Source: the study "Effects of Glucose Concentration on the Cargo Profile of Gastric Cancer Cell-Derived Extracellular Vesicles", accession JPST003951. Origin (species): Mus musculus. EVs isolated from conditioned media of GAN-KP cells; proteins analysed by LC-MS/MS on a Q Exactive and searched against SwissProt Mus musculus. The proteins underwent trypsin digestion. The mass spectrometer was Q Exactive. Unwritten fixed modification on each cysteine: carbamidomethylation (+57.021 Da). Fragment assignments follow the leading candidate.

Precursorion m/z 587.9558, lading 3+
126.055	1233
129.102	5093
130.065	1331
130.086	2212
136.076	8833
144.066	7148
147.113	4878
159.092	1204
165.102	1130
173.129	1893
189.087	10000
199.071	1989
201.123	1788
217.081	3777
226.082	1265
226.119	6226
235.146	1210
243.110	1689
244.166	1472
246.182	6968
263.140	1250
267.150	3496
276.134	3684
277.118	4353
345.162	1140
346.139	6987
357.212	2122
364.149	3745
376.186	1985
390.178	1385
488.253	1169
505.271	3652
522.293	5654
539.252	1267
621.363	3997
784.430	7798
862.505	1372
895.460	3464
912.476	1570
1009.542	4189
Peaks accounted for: y1+ (147.11), y2+ (246.18), y4+ (522.29), y5+ (621.36), y6+ (784.43), y7+ (912.48), y8+ (1009.54), y8++ (505.27), b2+ (217.08), b3+ (364.15), y1-H2O+ (129.10), y1-NH3+ (130.09), y3-H2O+ (357.21), y7-NH3+ (895.46), b2-H2O+ (199.07), b3-H2O+ (346.14), a2+ (189.09), internal-PQ (226.12), internal-YV-CO (235.15), internal-QN (243.11), internal-YV (263.14), internal-FQ (276.13), internal-FE (277.12), internal-VFE (376.19), internal-FQN (390.18), internal-PQYV (488.25), internal-YVFE (539.25), imm. Y (136.08)
Assignment: DTFFQNPQYVFEVK
How sure: very strong
Could also be: none found
Monoisotopic mass: 1760.8410 Da; Share of listed intensity explained: 82%; Source protein: Calpain-5 (Capn5, O08688); Measured neutral mass: 1760.846 Da; Order taken from the database: D1-T2, F4-N6, F11-E12